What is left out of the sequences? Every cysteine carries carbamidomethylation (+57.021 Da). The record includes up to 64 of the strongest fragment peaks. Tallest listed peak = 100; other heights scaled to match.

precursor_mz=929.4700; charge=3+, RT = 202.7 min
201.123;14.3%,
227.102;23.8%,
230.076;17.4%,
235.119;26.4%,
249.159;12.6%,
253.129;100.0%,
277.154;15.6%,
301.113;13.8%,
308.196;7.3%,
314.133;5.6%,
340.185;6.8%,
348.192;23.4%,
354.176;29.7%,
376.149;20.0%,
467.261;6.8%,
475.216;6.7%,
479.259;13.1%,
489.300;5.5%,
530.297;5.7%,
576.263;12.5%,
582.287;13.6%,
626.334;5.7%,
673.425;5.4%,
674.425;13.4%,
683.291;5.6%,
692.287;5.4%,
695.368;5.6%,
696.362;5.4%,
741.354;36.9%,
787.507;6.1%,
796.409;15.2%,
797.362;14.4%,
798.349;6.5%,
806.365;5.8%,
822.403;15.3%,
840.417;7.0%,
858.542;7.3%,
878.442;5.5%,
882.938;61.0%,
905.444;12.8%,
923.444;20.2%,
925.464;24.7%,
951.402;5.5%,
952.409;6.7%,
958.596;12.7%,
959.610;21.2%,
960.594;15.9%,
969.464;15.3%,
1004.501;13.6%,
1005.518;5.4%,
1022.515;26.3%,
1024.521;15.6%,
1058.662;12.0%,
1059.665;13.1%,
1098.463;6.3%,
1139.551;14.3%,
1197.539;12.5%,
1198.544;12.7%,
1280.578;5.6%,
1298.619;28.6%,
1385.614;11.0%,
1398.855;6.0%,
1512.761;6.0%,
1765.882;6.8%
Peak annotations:
m/z 253.129: y2 +PH
m/z 354.176: y3 +T
m/z 467.261: y4 +I
m/z 582.287: y5 +D
m/z 695.368: y6 +L
m/z 796.409: y7 +T
m/z 925.464: y8 +E
m/z 1024.521: y9 +V
m/z 1139.551: y10 +D
m/z 882.938: y16++
m/z 277.154: b2 +YL
m/z 348.192: b3 +A
m/z 923.444: b8
m/z 1022.515: b9 +V
m/z 235.119: y2-H2O
m/z 530.297: b5-H2O
m/z 905.444: b8-H2O
m/z 1004.501: b9-H2O
m/z 249.159: a2
m/z 201.123: VT internal
m/z 308.196: PPL internal
m/z 314.133: TPD internal
m/z 376.149: PDY internal
m/z 475.216: PDYV internal
m/z 479.259: PPLGN internal
What it could be: {"YLAVTPDYVPPLGNFDVETLDITPH": 0.99}
Modified residues: none; Molecular formula: C130H192N28O40; Precursor mass error: +1.1 ppm; Matched intensity: 54%; Cleavages seen: 13 of 24; From protein: Fanconi anemia group D2 protein (FANCD2, Q9BXW9); Residues: 829-853; Neutral mass: 2785.388 Da

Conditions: The sample derives from Homo sapiens. Experimental condition: material: cultured cells; medium: RPMI 1640 with 10% fetal calf serum. Fragmentation | HCD.